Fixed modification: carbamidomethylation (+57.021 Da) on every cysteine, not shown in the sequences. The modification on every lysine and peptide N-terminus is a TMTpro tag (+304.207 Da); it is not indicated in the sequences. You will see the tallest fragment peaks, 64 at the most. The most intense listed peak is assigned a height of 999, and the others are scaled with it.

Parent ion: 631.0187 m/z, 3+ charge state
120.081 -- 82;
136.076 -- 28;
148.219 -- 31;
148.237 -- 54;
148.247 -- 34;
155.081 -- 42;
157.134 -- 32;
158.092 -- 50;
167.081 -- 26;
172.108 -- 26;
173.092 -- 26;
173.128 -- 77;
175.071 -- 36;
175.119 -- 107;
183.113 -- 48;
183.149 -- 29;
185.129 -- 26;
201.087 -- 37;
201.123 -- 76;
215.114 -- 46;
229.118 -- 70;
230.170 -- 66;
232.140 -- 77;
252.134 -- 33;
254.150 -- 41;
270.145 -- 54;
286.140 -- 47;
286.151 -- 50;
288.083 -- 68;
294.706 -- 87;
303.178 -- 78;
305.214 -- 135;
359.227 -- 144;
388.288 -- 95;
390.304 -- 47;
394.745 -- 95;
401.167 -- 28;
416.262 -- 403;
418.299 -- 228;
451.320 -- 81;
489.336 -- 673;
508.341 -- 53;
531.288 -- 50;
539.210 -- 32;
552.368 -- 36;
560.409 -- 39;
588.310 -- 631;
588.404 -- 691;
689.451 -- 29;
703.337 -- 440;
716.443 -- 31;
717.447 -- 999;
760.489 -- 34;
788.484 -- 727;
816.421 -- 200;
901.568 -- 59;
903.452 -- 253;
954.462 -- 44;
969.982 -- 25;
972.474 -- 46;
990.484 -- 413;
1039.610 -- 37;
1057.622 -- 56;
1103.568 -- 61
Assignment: LAVEALSSLDGDLAGR - 99%
Chemical formula: C75[13C]7H140N20[15N]2O28
Monoisotopic mass: 1890.0383 Da
Mass error: -2.1 ppm
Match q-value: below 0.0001
Source protein: Creatine kinase B-type (CKB, P12277)
Matched peaks: 157.134 int. AL-CO | 158.092 y1-NH3 | 173.092 int. EA-CO | 173.128 int. LS-CO | 175.071 int. SS | 175.119 y1 | 183.113 int. LS-H2O | 185.129 int. AL | 201.087 int. EA | 201.123 int. LS | 215.114 y2-NH3 | 229.118 int. VE | 232.140 y2 | 286.140 int. LDG | 286.151 y3-NH3 | 288.083 int. DGD | 303.178 y3 | 305.214 tag ion | 390.304 a1 | 401.167 int. LDGD | 416.262 y4 | 418.299 b1 | 489.336 b2 | 531.288 y5 | 560.409 a3 | 588.310 y6 | 588.404 b3 | 689.451 a4 | 703.337 y7 | 717.447 b4 | 760.489 a5 | 788.484 b5 | 816.421 y8 | 901.568 b6 | 903.452 y9 | 972.474 y10-H2O | 990.484 y10 | 1057.622 b8-H2O | 1103.568 y11

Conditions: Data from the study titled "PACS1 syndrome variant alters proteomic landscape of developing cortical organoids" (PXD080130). The origin of the sample is Homo sapiens. Conditions of this sample: material: cortical organoids. For digestion, trypsin was used. Acquired on Orbitrap Fusion Lumos with HCD.